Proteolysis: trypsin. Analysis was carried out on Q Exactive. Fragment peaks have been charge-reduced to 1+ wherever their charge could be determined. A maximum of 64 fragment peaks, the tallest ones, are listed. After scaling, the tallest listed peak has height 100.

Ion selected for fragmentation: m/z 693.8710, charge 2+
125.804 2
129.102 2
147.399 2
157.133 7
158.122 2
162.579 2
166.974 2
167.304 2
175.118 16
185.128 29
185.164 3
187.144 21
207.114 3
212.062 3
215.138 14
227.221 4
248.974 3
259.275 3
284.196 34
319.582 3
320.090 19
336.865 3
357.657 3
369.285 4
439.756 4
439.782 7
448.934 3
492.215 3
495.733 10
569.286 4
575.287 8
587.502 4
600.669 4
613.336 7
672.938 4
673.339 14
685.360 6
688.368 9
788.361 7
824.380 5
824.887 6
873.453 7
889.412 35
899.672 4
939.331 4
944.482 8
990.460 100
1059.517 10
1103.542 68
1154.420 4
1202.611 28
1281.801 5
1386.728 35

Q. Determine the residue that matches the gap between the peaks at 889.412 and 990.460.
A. That is a gap of 101.048, so it matches threonine (T) (residue mass 101.048).

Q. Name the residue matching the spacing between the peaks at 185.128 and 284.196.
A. Gap 99.068: valine (V), residue mass 99.068.

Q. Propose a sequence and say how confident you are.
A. LAVITTDHFVDR (confident)

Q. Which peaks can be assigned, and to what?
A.
ion	m/z
a2	157.133
y1	175.118
b2	185.128
IT-CO internal	187.144
IT internal	215.138
b3	284.196
y8^2	495.733
y5	673.339
p-NH3^2	685.360
y6	788.361
y7	889.412
y8	990.460
y9	1103.542
y10	1202.611
p	1386.728